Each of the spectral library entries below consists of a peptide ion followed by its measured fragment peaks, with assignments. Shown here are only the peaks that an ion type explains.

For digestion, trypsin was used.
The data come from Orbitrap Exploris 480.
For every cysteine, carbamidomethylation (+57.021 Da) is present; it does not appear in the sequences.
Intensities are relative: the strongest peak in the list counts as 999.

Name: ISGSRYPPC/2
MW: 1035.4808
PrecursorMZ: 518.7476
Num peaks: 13
136.075 134 Y immonium
173.128 227 a2
201.123 154 b2
276.100 186 y2
373.151 291 y3
388.193 64 int SGSR
501.279 157 b5
664.343 147 b6
761.395 38 b7
779.351 34 y6
836.369 521 y7
905.392 40 y8-H2O
923.401 999 y8
Confidence in the match: 99%

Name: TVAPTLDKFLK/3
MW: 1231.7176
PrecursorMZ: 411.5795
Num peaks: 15
120.080 999 F immonium
129.102 380 y1-H2O
130.086 137 y1-NH3
143.117 201 int VA-CO
147.112 212 y1
171.112 170 int VA
173.128 827 a2
201.123 321 b2
244.164 68 a3
481.284 171 y8²⁺
516.805 74 y9²⁺
535.366 73 y4
650.380 102 y5
763.473 95 y6
864.519 200 y7
Confidence in the match: 99%

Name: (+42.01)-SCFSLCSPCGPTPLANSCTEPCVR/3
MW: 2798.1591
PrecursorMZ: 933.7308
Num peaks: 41
120.080 444 F immonium
133.042 276 C(cam) immonium
155.081 59 int GP
175.117 206 y1
183.148 153 int PL-CO
201.122 64 int SL
211.143 136 int PL
230.093 71 int PC-CO
258.088 211 int PC
272.068 925 b2-H2O
282.179 79 int PLA
290.079 295 b2
315.109 114 int PCG
377.125 246 int CFS-H2O
395.134 74 int CFS
396.222 66 int PLAN
437.146 314 b3
506.166 718 b4-H2O
513.208 233 int PCGPT
524.178 276 b4
531.268 999 y4
619.252 317 b5-H2O
660.306 161 y5
702.322 268 y12²⁺
761.363 278 y6
921.386 246 y7
949.425 97 y17-H2O²⁺
949.914 118 y17-NH3²⁺
958.416 367 y17²⁺
1001.943 124 y18²⁺
1008.415 363 y8
1105.447 72 y9-NH3
1122.459 480 y9
1176.481 67 y10-NH3
1193.498 449 y10
1306.592 95 y11
1385.610 68 y12-H2O
1386.591 145 y12-NH3
1403.635 581 y12
1601.730 141 y14
1658.771 135 y15
Confidence in the match: 99%